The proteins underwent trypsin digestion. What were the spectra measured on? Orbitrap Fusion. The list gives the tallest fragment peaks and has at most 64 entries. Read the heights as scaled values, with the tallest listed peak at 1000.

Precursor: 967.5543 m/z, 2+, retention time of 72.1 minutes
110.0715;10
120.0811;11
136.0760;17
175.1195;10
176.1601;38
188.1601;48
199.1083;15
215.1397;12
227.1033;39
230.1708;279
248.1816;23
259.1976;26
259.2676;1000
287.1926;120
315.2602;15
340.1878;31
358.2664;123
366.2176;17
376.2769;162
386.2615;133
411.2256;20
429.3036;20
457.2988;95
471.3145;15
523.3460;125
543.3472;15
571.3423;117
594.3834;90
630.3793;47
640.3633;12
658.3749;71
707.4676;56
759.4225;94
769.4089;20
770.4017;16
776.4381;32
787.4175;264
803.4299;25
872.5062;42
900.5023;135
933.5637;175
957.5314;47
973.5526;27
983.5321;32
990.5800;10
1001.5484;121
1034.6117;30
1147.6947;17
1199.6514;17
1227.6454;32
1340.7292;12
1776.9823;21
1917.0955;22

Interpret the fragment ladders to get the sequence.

Charge 2+ and m/z 967.5543 put the neutral mass of the precursor at 1933.094 Da.

We read the y series from the C-terminus, starting from water plus a proton (19.018):
y1 376.2769: +357.2591 = K(+229.16)
y2 523.3460: +147.0691 = F
y3 594.3834: +71.0374 = A
y4 707.4676: +113.0842 = L/I
y6 933.5637: +226.0961 = a gap that could be E + P
y7 1034.6117: +101.0480 = T
y8 1147.6947: +113.0830 = L/I
MH+ - last y ion: 786.41 = an unread stretch

Reading the b ions from the N-terminus, with a proton (1.007) as the start:
b1 287.1926: +286.1853 = G with the terminal +229.16
b2 386.2615: +99.0689 = V
b3 457.2988: +71.0373 = A
b4 571.3423: +114.0435 = N
b5 658.3749: +87.0326 = S
b6 787.4175: +129.0426 = E
b7 900.5023: +113.0848 = L/I
b8 1001.5484: +101.0461 = T
b10 1227.6454: +226.0970 = a gap that could be E + P
b11 1340.7292: +113.0838 = L/I
From the end of the b ladder to the whole peptide (MH+, less water): 575.36 = an unread stretch

From these steps alone: (tmt)-GVANSELT[226.0970]LAFK(tmt). Read L as L or I.

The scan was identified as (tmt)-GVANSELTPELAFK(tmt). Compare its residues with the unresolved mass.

PE weighs 226.095, for the gap of 226.0970.
Total: 1933.093 Da calculated, 1933.094 Da from the precursor.

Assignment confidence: 0.99
Fragment matches: y1 = 376.2769; y2 = 523.3460; y3 = 594.3834; y4 = 707.4676; y6 = 933.5637; y7 = 1034.6117; y8 = 1147.6947; b1 = 287.1926; b2 = 386.2615; b3 = 457.2988; b4 = 571.3423; b5 = 658.3749; b6 = 787.4175; b7 = 900.5023; b8 = 1001.5484; b10 = 1227.6454; b11 = 1340.7292; b5-H2O = 640.3633; b6-H2O = 769.4089; b8-H2O = 983.5321; a1 = 259.1976; a2 = 358.2664; a3 = 429.3036; a4 = 543.3472; a5 = 630.3793; a6 = 759.4225; a7 = 872.5062; a8 = 973.5526; a10 = 1199.6514; internal TP = 199.1083; internal LT = 215.1397; internal PE = 227.1033; internal PEL = 340.1878; internal PELA = 411.2256; imm(F) = 120.0811; intact tag = 230.1708